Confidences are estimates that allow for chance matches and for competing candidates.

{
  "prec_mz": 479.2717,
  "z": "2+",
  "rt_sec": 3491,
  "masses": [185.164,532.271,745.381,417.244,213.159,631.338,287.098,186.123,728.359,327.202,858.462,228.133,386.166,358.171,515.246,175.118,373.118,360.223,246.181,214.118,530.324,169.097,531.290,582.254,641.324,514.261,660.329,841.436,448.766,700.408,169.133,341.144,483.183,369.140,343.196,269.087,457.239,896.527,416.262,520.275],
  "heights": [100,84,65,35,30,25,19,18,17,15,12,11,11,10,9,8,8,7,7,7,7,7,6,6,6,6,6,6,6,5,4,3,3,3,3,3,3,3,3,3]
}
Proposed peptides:
- VLNVN(deam)GNVK: 99%
Modifications: deamidation on N5 | Formula: C41H72N12O14 | Mass error: -0.3 ppm | Bond coverage: 7 of 8 | Measured neutral mass: 956.529 Da | Order not shown by the fragments: V8-K9
Annotation:
m/z 185.164: a2
m/z 532.271: y5
m/z 745.381: y7
m/z 417.244: y4
m/z 213.159: b2
m/z 631.338: y6
m/z 287.098: int N(deam)GN
m/z 186.123: int NV-CO
m/z 728.359: y7-NH3
m/z 327.202: b3
m/z 858.462: y8
m/z 228.133: int LN
m/z 386.166: int NVN(deam)G
m/z 515.246: y5-NH3
m/z 360.223: y3
m/z 246.181: y2
m/z 214.118: int NV
m/z 841.436: y8-NH3
m/z 343.196: y3-NH3

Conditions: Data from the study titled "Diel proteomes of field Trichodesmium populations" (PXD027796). Experimental condition: organism: Trichodesmium; material: colonies of mixed morphology; setting: open ocean surface, subtropical Atlantic; extract: SDS protein extract, tryptic digest. The peptides come from proteins digested with trypsin. For these measurements the instrument was Q Exactive HF.